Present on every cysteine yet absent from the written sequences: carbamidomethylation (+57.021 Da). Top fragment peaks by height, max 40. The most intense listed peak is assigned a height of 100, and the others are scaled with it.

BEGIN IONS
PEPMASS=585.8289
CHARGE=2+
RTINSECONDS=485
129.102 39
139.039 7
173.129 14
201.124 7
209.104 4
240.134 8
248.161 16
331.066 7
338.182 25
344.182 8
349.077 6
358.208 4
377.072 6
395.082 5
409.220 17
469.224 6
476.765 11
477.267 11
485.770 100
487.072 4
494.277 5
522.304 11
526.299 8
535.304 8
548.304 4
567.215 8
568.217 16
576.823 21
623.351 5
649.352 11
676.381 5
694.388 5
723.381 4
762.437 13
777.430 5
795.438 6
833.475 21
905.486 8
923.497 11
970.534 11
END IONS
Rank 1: TVHAITATQKT
Match confidence: secure
Also possible: -
Mods: none | Calculated monoisotopic mass: 1169.6404 Da | Explained intensity: 73% | Backbone bonds with an ion: 10 of 10 | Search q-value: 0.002 | From protein: Glyceraldehyde-3-phosphate dehydrogenase (GAPDH, P04406) | Residues: 177-187 | Species: Homo sapiens
Identified fragments:
y9^2 485.770
b3 338.182
y8 833.475
precursor-H2O^2 576.823
b4 409.220
y2 248.161
a2 173.129
y7 762.437
b5 522.304
y9 970.534
y4 477.267
y6 649.352
y9-H2O^2 476.765
b9 923.497
b10^2 526.299
b9-H2O 905.486
y10^2 535.304
b2 201.124
b8 795.438
b7 694.388
b6 623.351
b8-H2O 777.430
b7-H2O 676.381
y3-H2O 358.208
int(HA) 209.104
y5 548.304

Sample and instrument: The sample is from Homo sapiens. Sample conditions: strain: A375; material: melanoma cells; extract: MHC class I immunopeptides (mild acid elution); method: Orbitrap Astral, data dependent acquisition. Note that the peptides were measured with no protease digestion. The technique used to fragment the peptides was HCD.